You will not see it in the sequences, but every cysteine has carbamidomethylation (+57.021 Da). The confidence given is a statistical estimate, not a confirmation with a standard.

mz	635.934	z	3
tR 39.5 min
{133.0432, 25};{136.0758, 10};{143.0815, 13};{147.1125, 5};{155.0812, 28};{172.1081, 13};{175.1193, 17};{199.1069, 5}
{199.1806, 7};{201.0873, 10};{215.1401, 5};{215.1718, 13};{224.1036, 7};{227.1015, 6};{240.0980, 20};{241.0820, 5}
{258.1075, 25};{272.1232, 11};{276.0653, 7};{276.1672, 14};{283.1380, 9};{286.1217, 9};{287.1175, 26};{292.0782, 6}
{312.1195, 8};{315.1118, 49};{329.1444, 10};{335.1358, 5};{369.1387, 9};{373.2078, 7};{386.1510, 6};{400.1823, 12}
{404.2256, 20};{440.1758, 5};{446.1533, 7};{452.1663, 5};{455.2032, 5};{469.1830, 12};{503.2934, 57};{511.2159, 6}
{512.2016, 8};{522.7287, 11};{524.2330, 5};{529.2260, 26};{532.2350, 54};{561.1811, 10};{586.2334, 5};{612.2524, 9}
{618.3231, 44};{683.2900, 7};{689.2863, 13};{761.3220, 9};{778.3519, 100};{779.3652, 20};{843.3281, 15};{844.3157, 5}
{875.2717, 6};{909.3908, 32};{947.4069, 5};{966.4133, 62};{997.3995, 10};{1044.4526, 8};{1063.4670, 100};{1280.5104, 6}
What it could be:
1) AAEQEPGCPGMCDVQTR	0.99
Mods: only the fixed ones
Formula: C74H120N24O29S3
Monoisotopic mass: 1904.7815 Da
Share of listed intensity explained: 81%
Cleavages seen: 15 of 16
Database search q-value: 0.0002
Source protein: Cyclic nucleotide gated channel beta 1 (Cngb1, Q91WA8)
Residues: 303-319
Observed mass: 1904.780 Da
Labelled peaks:
- y1, 175.1193
- y2, 276.1672
- y3, 404.2256
- y4, 503.2934
- y5, 618.3231
- y6, 778.3519
- y7, 909.3908
- y7^2, 455.2032
- y8, 966.4133
- y9, 1063.4670
- y9^2, 532.2350
- y10^2, 612.2524
- y11, 1280.5104
- y12^2, 689.2863
- b2, 143.0815
- b3, 272.1232
- b4, 400.1823
- b5, 529.2260
- b7, 683.2900
- b8, 843.3281
- b10, 997.3995
- y6-17, 761.3220
- b5-18, 511.2159
- b5-17, 512.2016
- internal PG, 155.0812
- internal EP-28, 199.1069
- internal AE, 201.0873
- internal EP, 227.1015
- internal EQ-18, 240.0980
- internal EQ, 258.1075
- internal CD, 276.0653
- internal PGM, 286.1217
- internal MC, 292.0782
- internal PGC, 315.1118
- internal AEQ, 329.1444
- internal CPGM, 446.1533
- internal PGCPG, 469.1830
- internal PGMCD, 561.1811
- immonium C(cam), 133.0432

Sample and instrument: The study covers Bos taurus and Mus musculus. Proteomic profiling of photoreceptor outer segment plasma membrane proteins using label-free quantitation. These runs are mouse retina serial sections (protein distribution across retinal layers) and mouse rod outer segment absolute quantification runs. Experimental condition: material: retina serial section; section number: 1. Proteolytic enzyme: trypsin. The mass spectrometer used was Q Exactive HF, with HCD as the fragmentation method.